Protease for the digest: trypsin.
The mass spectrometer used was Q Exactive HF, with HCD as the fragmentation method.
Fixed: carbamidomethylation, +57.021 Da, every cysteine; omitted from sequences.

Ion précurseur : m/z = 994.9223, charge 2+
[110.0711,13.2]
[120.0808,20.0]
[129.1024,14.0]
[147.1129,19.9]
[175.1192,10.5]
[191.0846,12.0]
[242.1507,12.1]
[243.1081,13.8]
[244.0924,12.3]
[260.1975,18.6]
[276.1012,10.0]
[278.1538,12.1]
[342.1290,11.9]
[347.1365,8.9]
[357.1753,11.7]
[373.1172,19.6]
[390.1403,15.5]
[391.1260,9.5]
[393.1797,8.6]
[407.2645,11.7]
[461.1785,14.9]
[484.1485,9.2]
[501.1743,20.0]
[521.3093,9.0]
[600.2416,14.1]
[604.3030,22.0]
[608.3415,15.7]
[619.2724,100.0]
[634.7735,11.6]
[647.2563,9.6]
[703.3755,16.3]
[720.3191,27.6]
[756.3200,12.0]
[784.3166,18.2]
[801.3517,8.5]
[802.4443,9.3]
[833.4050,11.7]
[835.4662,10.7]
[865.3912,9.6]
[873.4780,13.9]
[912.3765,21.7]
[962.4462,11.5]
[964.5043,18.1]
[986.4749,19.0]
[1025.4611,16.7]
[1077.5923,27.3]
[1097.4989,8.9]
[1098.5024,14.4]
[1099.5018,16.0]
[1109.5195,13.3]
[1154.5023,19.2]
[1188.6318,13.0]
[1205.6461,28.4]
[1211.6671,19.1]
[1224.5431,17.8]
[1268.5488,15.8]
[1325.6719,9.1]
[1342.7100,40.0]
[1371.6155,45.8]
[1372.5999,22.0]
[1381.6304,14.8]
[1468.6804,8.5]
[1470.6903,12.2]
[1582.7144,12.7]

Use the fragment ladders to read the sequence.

At charge 2+, a precursor m/z of 994.9223 gives a neutral mass of 1987.830 Da.

y series read C-terminus first; origin at water plus a proton (19.018):
y1 147.1129: +128.0951 = K
y2 278.1538: +131.0409 = M
y3 393.1797: +115.0259 = D
y5 619.2724: +226.0927 = perhaps E + P (order unknown)
y6 720.3191: +101.0467 = T
y7 833.4050: +113.0859 = L/I
y8 962.4462: +129.0412 = E
y9 1109.5195: +147.0733 = F
y10 1224.5431: +115.0236 = D
y11 1371.6155: +147.0724 = F
y12 1470.6903: +99.0748 = V
MH+ exceeds the last y ion by 518.15, corresponding to a gap, left open

b ions, from the N-terminus, starting at a proton (1.007):
b2 244.0924: +243.0851 = perhaps D + Q, or E + N, or G + W (order unknown)
b3 391.1260: +147.0336 = M(+15.99)

Across the two ladders, b 391.1260 to the complement of y 1470.6903: 128.03 = Q

The steps fix [243.0851]M[+15.9949]QVFDFELT[226.0927]DMK, where a mass stands for residues that they leave open. Any L could be I.

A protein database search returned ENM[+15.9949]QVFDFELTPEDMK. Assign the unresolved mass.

EN weighs 243.086, for the gap of 243.0851.
PE weighs 226.095, for the gap of 226.0927.
Peptide mass: 1987.854 Da (calculated).

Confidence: fairly high, 90%
Annotation:
ion	m/z
y1	147.1129
y2	278.1538
y3	393.1797
y5	619.2724
y6	720.3191
y7	833.4050
y8	962.4462
y9	1109.5195
y10	1224.5431
y11	1371.6155
y12	1470.6903
b2	244.0924
b3	391.1260
y1-H2O	129.1024
b3-H2O	373.1172
b4-H2O	501.1743
b5-H2O	600.2416
int(PED)	342.1290
int(NM[+15.9949]Q)	390.1403
imm F	120.0808